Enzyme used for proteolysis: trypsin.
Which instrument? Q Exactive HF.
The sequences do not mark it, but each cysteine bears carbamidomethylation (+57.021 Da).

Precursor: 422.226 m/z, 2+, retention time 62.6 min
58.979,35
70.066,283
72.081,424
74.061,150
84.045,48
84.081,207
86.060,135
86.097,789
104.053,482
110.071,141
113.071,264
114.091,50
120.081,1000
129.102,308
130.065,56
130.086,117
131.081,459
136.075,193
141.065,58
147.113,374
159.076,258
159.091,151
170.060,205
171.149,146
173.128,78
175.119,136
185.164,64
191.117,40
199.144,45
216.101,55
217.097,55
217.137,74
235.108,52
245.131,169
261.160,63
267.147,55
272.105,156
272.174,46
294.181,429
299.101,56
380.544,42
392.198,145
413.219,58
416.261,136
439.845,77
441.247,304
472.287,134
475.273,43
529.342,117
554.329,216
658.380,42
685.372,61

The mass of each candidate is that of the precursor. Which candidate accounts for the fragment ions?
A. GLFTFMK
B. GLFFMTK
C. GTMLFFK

C.

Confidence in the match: very high, 99%
Peaks accounted for:
| m/z | ion |
|---|---|
| 147.113 | y1 |
| 294.181 | y2 |
| 441.247 | y3 |
| 554.329 | y4 |
| 685.372 | y5 |
| 159.076 | b2 |
| 129.102 | y1-H2O |
| 130.086 | y1-NH3 |
| 141.065 | b2-H2O |
| 272.105 | b3-H2O |
| 131.081 | a2 |
| 413.219 | precursor-H2O^2 |
| 217.137 | int(ML-CO) |
| 245.131 | int(ML) |
| 261.160 | int(LF) |
| 392.198 | int(MLF) |
| 74.061 | immonium T |
| 84.081 | immonium K-NH3 |
| 86.097 | immonium L/I |
| 104.053 | immonium M |
| 120.081 | immonium F |